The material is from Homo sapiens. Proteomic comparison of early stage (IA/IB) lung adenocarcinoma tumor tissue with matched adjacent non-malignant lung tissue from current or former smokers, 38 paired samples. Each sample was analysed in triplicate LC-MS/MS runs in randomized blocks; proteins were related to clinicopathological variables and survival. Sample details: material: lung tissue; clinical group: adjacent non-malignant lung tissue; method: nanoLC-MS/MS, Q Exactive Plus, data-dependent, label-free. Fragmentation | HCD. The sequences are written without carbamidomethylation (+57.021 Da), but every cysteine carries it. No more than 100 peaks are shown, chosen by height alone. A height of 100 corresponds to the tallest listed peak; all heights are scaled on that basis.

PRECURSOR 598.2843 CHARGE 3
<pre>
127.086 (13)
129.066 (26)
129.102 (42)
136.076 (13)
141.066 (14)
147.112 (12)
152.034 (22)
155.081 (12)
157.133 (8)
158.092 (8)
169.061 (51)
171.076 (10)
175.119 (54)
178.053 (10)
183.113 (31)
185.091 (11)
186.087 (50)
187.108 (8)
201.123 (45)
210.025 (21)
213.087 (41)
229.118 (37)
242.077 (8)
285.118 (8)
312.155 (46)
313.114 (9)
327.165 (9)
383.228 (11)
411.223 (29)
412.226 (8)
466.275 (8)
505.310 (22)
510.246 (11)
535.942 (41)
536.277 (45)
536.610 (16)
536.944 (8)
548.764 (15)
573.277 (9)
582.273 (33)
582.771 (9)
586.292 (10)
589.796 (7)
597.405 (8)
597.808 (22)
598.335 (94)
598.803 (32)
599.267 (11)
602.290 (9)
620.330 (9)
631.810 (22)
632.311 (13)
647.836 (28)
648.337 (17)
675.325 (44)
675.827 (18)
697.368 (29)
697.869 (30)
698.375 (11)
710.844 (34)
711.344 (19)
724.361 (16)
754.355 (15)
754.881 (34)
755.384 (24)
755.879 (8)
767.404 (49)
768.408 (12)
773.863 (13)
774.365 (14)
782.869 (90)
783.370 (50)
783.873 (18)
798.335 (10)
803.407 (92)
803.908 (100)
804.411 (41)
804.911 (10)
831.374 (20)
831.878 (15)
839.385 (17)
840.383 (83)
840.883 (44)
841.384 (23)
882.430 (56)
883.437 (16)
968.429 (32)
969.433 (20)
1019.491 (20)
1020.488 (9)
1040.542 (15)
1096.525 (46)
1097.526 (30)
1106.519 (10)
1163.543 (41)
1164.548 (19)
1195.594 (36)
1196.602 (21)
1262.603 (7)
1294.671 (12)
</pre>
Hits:
  LDGSASVGSHN[+0.9840]FDTTKR (confidence 99%)
Modified residues: deamidation on N11
Calculated mass: 1791.8388 Da
Explained intensity: 40%
Backbone bonds with an ion: 14 of 16
Taxon: Homo sapiens
Neutral mass: 1791.831 Da
Order taken from the database: T14-K16
Fragment assignments:
y1 +R: 175.12
y4 +TTK: 505.31
y5 +D: 620.33
y6 +F: 767.40
y7 +N[+0.9840]: 882.43
y8 +H: 1019.49
y8++: 510.25
y9 +S: 1106.52
y10 +G: 1163.54
y10++: 582.27
y11 +V: 1262.60
y11++: 631.81
y12++ +S: 675.33
y13++ +A: 710.84
y14++ +S: 754.36
y15++ +G: 782.87
y16++ +D: 840.38
b2 +LD: 229.12
b9: 774.37
y1-NH3: 158.09
y10-H2O++: 573.28
y15-H2O++: 773.86
y16-H2O++: 831.37
a2: 201.12
y10++ M+1: 582.77
y11++ M+1: 632.31
y12++ M+1: 675.83
y13++ M+1: 711.34
y6 M+1: 768.41
y15++ M+1: 783.37
y15++ M+2: 783.87
y16-H2O++ M+1: 831.88
y16++ M+1: 840.88
y16++ M+2: 841.38
y7 M+1: 883.44
y8 M+1: 1020.49
y10 M+1: 1164.55